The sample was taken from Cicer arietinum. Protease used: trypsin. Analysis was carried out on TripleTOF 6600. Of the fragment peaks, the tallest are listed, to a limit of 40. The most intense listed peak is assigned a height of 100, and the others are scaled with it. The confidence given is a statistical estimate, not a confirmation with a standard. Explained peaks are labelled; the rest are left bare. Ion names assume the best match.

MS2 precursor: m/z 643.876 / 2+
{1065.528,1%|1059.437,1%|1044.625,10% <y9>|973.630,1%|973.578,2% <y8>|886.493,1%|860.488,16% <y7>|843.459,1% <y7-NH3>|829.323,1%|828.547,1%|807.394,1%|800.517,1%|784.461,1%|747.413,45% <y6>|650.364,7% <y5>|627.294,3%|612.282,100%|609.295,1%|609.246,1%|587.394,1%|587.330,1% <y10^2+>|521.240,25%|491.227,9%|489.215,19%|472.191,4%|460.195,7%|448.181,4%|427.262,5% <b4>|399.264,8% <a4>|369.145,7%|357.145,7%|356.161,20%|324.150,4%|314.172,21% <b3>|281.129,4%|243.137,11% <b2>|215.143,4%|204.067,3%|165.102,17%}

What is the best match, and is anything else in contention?
LEAIIPLFQSR
Chance of being right: 99%
Close rivals: none close